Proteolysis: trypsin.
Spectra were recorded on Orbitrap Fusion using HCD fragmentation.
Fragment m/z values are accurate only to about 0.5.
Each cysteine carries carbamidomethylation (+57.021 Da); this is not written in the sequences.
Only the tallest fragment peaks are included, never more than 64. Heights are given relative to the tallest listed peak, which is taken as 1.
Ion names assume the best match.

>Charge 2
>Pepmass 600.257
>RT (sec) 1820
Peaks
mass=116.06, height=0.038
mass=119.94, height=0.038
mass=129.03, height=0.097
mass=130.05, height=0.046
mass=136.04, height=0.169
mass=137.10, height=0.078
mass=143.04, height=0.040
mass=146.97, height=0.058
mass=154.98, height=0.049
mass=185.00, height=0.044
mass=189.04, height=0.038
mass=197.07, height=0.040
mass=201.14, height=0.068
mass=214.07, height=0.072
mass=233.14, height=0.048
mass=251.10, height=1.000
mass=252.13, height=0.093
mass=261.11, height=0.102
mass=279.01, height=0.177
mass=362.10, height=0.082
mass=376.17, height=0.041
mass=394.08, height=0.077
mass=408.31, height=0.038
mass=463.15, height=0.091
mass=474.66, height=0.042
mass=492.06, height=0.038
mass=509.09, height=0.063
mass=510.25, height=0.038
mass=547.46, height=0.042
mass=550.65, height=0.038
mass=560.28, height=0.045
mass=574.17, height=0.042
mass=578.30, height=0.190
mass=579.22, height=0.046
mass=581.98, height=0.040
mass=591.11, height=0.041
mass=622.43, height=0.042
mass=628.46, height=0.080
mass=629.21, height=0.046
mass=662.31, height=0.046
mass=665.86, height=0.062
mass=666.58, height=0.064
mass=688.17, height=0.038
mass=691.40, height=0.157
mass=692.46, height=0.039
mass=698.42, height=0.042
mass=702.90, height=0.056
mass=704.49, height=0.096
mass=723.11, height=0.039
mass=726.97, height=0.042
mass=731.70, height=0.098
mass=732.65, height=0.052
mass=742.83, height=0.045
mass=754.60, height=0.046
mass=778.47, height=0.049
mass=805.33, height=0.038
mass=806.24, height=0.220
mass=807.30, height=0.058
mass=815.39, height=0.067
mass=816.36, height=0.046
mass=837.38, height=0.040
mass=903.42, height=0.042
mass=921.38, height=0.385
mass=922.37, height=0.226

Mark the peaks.
- 146.97: y1+ +K
- 261.11: y2+ +N
- 362.10: y3+ +T
- 463.15: y4+ +T
- 578.30: y5+ +D
- 691.40: y6+ +I
- 806.24: y7+ +D
- 921.38: y8+ +D
- 279.01: b2+ +DY
- 394.08: b3+ +D
- 509.09: b4+ +D
- 129.03: y1-H2O+
- 560.28: y5-H2O+
- 903.42: y8-H2O+
- 376.17: b3-H2O+
- 251.10: a2+
- 136.04: Imm-Y
- 579.22: y5+ M+1
- 692.46: y6+ M+1
- 807.30: y7+ M+1
- 922.37: y8+ M+1

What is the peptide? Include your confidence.
- DYDDIDTTNK (prob. 0.99)

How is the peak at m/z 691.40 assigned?
Peak m/z 691.40 -> y6+: the last 6 residues (IDTTNK), charge 1+.

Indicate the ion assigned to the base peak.
The signal at m/z 251.10 is annotated a2+: the first 2 residues (DY), charge 1+, minus CO.

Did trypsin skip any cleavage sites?
It has none.